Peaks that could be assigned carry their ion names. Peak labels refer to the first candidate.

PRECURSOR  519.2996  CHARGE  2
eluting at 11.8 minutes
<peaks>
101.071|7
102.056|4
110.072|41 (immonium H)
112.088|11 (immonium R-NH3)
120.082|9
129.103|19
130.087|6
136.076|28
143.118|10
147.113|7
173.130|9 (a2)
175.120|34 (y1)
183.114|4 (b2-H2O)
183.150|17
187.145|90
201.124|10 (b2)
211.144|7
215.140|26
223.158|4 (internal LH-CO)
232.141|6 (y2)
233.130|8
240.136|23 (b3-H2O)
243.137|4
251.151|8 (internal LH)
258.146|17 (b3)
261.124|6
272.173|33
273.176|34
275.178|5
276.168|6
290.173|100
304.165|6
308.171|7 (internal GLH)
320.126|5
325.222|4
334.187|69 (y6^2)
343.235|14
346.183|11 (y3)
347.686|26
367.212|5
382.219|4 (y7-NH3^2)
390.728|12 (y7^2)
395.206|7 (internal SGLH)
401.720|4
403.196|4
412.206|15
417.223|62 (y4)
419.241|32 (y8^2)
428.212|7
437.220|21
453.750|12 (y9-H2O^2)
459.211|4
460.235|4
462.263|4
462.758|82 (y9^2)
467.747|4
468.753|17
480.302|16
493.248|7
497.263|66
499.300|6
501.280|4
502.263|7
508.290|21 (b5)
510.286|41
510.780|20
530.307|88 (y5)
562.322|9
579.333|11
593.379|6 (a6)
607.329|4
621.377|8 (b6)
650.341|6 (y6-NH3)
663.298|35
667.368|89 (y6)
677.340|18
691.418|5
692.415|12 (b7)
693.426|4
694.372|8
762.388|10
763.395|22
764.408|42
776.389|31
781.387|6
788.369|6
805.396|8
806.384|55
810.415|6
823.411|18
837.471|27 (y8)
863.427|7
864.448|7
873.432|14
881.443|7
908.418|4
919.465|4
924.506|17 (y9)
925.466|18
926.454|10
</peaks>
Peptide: LSGLHLANGR, 99%
Modifications: none; Formula: C44H76N16O13; Calculated monoisotopic mass: 1036.5778 Da; Explained intensity: 40%; Cleavages seen: 9 of 9; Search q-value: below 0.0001; Source protein: FAD dependent oxidoreductase (DEACI_1004, A0A8S0WWK6); Location: 232-241; Stretches of unproven order: none
Apparently also in the isolation window: TLEDFRTR, charge 2, m/z 519.28; its peaks: b2 215.140, y2 276.168, b4 459.211, y5 694.372, y6 823.411, b7 863.427

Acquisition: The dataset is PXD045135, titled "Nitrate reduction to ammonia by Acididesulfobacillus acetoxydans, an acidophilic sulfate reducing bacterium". Biological source: Acididesulfobacillus acetoxydans. Recorded for this sample: strain: DSM 29876; material: cells; medium: anoxic basal medium with glycerol and yeast extract; time: mid-exponential phase; treatment: nitrate as electron acceptor (20 mM nitrate). Enzymatic digestion was performed using trypsin. Instrument: Orbitrap Exploris 480, HCD.